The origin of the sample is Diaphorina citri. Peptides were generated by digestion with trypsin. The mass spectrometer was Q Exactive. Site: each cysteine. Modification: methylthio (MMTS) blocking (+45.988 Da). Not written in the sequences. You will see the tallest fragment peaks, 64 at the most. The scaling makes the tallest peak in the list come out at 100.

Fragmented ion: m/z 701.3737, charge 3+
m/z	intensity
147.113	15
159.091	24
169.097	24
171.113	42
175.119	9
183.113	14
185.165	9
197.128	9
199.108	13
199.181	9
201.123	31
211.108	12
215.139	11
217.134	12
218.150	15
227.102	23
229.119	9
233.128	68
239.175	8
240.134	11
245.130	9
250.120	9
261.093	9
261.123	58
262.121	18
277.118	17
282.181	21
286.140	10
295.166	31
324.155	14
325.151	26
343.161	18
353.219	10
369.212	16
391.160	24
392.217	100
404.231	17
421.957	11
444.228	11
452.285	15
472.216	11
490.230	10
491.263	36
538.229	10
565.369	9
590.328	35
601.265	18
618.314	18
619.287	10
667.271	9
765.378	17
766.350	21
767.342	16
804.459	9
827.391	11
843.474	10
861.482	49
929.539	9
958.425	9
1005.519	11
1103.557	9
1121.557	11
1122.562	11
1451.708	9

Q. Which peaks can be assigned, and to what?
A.
mz,ion
147.113,y1
218.150,y2
404.231,y3
491.263,y4
590.328,y5
804.459,y7
861.482,y8
1121.557,y10
171.113,b2
452.285,b5
565.369,b6
201.123,y2-NH3
843.474,y8-H2O
1103.557,y10-H2O
282.181,internal ALP
286.140,internal SPT
353.219,internal ALPA
369.212,internal PALS
159.091,W immonium
1122.562,y10 13C

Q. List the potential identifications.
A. VALPALSPTMEMGTIVSWAK
Chance of being right: 0.99

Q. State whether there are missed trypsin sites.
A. Zero.

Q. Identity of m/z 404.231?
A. m/z 404.231 is y3: the last 3 residues (WAK), charge 1+.